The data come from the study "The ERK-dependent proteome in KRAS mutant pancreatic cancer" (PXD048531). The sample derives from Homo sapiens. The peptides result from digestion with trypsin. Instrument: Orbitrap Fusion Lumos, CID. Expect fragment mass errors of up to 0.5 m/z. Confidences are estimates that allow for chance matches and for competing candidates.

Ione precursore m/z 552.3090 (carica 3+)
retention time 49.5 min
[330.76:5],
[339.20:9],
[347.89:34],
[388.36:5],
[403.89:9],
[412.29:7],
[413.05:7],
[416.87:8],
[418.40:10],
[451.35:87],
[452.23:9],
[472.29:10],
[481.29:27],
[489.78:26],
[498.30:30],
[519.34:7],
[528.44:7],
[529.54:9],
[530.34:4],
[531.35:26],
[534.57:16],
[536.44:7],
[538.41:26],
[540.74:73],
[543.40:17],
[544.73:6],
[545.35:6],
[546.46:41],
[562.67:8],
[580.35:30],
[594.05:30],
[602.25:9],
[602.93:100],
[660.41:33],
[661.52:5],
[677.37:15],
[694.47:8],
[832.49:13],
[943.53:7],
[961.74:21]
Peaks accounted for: 451.35 y1 +K[TMTpro], 580.35 y2 +E, 694.47 y3 +N, 347.89 y3^2+, 412.29 y4^2+ +E, 498.30 y6^2+ +N[Deamidated]G, 562.67 y7^2+ +E, 418.40 b1 +[TMTpro]-I, 531.35 b2 +I, 660.41 b3 +E, 330.76 b3^2+, 388.36 b4^2+ +N[Deamidated], 832.49 b5 +G, 416.87 b5^2+, 481.29 b6^2+ +E, 538.41 b7^2+ +N, 602.93 b8^2+ +E, 677.37 y3-NH3, 943.53 b6-H2O, 472.29 b6-H2O^2+, 529.54 b7-H2O^2+, 594.05 b8-H2O^2+, 546.46 parent-H2O^3+, 452.23 y1 isotope, 661.52 b3 isotope
Proposed sequence: [TMTpro]-IIEN[Deamidated]GENEK[TMTpro] 0.98
Modifications: a TMTpro tag on the N-terminus, deamidation on N4 and a TMTpro tag on K9
Monoisotopic mass: 1653.9071 Da
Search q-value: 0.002
From protein: Oligoribonuclease, mitochondrial (REXO2, Q9Y3B8)
Protein positions: 226-234
Protein's organism: Homo sapiens
Observed mass: 1653.905 Da